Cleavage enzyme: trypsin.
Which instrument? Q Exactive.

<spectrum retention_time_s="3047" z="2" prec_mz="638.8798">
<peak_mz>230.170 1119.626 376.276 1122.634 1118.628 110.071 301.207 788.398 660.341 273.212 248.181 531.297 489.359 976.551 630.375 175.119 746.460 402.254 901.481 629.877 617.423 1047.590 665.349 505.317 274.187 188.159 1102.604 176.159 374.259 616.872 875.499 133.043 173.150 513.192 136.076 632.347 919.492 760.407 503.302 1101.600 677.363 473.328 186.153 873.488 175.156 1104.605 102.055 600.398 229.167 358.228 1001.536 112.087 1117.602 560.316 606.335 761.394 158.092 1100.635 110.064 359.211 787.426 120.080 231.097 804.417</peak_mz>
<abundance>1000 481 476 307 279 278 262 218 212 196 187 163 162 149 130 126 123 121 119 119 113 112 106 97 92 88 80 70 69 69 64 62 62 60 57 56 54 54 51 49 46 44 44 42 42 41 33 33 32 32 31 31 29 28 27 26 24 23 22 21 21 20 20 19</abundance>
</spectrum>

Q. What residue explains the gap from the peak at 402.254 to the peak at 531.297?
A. The interval measures 129.043 and matches glutamate (E), residue mass 129.043.

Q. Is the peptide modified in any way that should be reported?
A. Yes, this peptide has a TMT 6/10/11-plex tag on the N-terminus and a TMT 6/10/11-plex tag on K7.

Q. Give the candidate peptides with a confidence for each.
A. (+229.16)-ATEEQLK(+229.16) (confidence 99%)

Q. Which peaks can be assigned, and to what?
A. 376.276 y1+, 489.359 y2+, 617.423 y3+, 746.460 y4+, 875.499 y5+, 976.551 y6+, 301.207 b1+, 402.254 b2+, 531.297 b3+, 660.341 b4+, 788.398 b5+, 901.481 b6+, 273.212 a1+, 374.259 a2+, 503.302 a3+, 632.347 a4+, 760.407 a5+, 873.488 a6+, 629.877 prec-H2O++, 102.055 immonium E, 230.170 tag ion, 630.375 prec-H2O++ M+1